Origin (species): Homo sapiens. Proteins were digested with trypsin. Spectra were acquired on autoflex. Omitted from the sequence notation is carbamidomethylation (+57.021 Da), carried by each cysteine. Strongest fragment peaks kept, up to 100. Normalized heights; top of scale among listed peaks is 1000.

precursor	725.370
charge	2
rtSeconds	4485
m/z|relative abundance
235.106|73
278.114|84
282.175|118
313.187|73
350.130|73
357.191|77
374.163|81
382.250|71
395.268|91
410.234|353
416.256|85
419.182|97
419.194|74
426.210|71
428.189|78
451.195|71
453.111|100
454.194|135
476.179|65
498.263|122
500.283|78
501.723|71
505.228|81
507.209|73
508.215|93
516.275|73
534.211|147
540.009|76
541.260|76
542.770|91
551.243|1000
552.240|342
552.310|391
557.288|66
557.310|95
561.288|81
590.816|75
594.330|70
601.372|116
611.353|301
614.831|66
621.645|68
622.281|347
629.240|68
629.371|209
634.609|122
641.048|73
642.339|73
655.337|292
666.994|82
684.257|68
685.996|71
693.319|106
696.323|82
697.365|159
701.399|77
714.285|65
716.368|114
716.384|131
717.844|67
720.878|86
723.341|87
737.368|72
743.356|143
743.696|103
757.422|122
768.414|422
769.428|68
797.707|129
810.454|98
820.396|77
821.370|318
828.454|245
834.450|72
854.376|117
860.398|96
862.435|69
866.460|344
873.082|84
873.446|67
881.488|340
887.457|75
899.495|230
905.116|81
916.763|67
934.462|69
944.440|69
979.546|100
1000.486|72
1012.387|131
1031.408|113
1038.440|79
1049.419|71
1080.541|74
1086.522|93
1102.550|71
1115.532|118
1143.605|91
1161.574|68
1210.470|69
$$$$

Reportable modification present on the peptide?
No.

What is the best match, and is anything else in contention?
ISFPAIQAAPSFSN (confident, 99%)

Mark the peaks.
y4 (454.194); y5 (551.243); y6 (622.281); y7 (693.319); y8 (821.370); y9 (934.462); y11 (1102.550); b5 (516.275); b6 (629.371); b7 (757.422); b8 (828.454); b9 (899.495); y3-NH3 (350.130); b6-H2O (611.353); b8-H2O (810.454); b9-H2O (881.488); a6 (601.372); precursor-H2O^2 (716.368); int(AIQ) (313.187); int(PSFS) (419.194); int(PAIQAA) (552.310)

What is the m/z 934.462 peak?
The peak at m/z 934.462 belongs to y9, i.e. the last 9 residues (IQAAPSFSN), charge 1+.

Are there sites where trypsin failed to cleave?
No, none.

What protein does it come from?
Tryptophan--tRNA ligase, cytoplasmic (WARS1, P23381), residues 278 to 291.

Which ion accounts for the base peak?
Peak at m/z 551.243, assigned y5: the last 5 residues (PSFSN), charge 1+.